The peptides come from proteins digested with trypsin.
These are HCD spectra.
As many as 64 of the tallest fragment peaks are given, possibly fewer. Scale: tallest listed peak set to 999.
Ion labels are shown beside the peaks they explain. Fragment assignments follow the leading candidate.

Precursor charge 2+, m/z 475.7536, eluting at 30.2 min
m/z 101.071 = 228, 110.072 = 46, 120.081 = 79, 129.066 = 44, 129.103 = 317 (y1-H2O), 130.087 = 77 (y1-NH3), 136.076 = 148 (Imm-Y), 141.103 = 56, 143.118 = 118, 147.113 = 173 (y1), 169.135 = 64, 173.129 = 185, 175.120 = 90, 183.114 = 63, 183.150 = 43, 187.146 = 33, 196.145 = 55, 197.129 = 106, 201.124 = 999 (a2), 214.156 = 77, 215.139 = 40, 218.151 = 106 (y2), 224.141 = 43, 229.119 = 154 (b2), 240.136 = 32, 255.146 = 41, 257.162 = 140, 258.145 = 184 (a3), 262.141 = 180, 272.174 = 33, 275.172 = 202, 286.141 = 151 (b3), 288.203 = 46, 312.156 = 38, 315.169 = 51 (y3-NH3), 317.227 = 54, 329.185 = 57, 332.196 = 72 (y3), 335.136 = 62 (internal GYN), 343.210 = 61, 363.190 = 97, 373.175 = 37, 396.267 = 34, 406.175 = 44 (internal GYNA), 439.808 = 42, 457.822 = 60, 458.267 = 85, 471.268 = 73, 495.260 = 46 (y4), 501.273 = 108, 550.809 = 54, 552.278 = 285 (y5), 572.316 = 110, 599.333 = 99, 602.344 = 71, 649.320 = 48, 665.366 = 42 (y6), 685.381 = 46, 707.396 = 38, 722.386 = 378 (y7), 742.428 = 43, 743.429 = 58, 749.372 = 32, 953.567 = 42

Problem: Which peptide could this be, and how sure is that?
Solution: DLGIGYNAK
Match confidence: near certain

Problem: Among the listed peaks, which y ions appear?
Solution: y1, y2, y3, y4, y5, y6 and y7.

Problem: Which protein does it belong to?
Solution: Probable transcriptional regulatory protein HAH1 (YGR021W, P53212), residues 243 to 251.